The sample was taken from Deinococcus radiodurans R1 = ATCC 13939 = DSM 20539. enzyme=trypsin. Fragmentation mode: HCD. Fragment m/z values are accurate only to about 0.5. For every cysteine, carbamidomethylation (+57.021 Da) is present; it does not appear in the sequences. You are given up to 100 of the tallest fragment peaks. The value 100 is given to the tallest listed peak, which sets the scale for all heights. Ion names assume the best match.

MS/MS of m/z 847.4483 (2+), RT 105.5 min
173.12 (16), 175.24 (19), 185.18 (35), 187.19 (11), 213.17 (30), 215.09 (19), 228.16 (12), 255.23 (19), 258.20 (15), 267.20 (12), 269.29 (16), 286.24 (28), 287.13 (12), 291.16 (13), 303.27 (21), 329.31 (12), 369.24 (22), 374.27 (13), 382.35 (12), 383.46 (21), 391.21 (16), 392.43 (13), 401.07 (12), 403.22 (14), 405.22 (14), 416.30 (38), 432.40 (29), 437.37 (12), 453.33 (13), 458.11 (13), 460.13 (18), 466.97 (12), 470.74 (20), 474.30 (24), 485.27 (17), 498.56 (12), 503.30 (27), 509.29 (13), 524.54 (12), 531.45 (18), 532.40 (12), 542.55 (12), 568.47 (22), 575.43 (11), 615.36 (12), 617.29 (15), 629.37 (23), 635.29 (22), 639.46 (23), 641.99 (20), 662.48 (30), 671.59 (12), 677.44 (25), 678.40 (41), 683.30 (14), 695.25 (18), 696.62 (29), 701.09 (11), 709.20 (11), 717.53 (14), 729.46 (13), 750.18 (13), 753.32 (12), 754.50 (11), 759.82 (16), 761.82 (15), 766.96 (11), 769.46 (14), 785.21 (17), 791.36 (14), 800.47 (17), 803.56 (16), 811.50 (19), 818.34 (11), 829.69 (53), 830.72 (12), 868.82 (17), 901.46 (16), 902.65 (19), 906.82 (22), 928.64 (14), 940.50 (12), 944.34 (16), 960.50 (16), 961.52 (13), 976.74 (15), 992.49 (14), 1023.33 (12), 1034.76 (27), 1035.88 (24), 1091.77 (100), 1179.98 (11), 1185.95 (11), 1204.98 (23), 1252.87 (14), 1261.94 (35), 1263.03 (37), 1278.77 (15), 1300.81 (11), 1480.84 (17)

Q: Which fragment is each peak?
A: 175.24 [y1 +R]; 303.27 [y3 +AG]; 416.30 [y4 +I]; 678.40 [y6 +YV]; 906.82 [y8 +DL]; 1034.76 [y10 +GA]; 1091.77 [y11 +G]; 1204.98 [y12 +L]; 1261.94 [y13 +G]; 286.24 [b3 +VDA]; 717.53 [b8]; 1278.77 [b13]; 187.19 [a2]; 258.20 [a3]; 575.43 [a6]

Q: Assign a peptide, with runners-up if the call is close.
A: {"VDAFGLGGADLYVIAGR": 0.99}

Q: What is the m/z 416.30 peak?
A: The annotation at m/z 416.30 is y4, which stands for the last 4 residues (IAGR), charge 1+.

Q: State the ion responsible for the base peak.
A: m/z: 1091.77 | Ion: y11 | Description: the last 11 residues (GGADLYVIAGR), charge 1+